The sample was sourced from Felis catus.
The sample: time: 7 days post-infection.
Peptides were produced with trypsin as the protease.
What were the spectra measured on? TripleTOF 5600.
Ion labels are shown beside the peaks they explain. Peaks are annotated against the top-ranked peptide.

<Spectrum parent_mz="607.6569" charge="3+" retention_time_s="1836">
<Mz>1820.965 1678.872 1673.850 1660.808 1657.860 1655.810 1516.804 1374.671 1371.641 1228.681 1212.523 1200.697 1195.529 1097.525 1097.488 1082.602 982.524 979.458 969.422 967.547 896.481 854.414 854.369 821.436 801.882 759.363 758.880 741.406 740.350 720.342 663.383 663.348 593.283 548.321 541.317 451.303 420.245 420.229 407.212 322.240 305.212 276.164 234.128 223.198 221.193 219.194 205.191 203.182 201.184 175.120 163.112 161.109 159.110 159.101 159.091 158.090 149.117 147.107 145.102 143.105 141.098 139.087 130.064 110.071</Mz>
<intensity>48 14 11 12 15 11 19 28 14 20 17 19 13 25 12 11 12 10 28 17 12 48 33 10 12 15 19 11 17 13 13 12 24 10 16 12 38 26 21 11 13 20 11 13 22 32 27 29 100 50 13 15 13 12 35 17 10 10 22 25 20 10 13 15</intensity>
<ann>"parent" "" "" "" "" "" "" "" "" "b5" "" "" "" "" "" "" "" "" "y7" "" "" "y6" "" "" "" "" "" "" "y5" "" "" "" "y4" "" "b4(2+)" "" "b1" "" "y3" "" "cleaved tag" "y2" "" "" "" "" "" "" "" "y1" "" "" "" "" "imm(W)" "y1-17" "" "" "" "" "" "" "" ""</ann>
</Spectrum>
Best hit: [+304.2054]-DK[+304.2054]DNFWMTR (confident, 99%)
Mods: an iTRAQ 8-plex tag on the N-terminus and an iTRAQ 8-plex tag on K2
Calculated mass: 1819.9501 Da
Matched intensity: 31%
Backbone bonds with an ion: 8 of 8
From protein: Actin-related protein 2 (CORO2B, A0ABI7XA77)
Observed mass: 1819.949 Da